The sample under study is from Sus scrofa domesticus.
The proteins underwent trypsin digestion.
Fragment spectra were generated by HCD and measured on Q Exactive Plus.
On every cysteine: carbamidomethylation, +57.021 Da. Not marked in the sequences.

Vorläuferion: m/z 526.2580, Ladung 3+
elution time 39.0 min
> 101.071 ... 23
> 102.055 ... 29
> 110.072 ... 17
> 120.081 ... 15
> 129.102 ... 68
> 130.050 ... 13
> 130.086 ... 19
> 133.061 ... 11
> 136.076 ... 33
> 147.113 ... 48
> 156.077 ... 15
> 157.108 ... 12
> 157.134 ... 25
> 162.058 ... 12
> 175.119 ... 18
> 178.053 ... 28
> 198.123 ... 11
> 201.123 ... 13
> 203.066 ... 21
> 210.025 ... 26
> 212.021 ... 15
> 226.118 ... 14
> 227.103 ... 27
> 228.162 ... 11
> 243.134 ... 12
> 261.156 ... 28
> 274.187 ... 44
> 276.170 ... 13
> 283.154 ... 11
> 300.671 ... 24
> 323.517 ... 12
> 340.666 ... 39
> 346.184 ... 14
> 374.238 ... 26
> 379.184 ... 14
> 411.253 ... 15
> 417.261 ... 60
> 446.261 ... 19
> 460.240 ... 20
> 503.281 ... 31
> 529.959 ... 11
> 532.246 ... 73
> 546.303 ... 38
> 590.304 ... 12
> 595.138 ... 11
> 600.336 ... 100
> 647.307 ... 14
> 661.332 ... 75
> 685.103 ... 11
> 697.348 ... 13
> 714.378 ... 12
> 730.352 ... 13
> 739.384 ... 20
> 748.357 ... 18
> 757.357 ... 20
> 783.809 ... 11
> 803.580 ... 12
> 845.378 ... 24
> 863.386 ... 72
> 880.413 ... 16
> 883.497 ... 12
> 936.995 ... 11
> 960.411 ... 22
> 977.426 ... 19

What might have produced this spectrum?
RFLEDSDNPELNK (confidence 0.99)

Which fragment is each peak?
E immonium (102.055) | F immonium (120.081) | y1-H2O (129.102) | y1-NH3 (130.086) | y1 (147.113) | int(DS) (203.066) | int(PE) (227.103) | int(LE) (243.134) | y2 (261.156) | y5++ (300.671) | y3 (374.238) | b3 (417.261) | y4 (503.281) | b4 (546.303) | y5 (600.336) | b5 (661.332) | y6-NH3 (697.348) | y6 (714.378) | b6-H2O (730.352) | b6 (748.357) | b7-H2O (845.378) | b7 (863.386) | b8-NH3 (960.411) | b8 (977.426)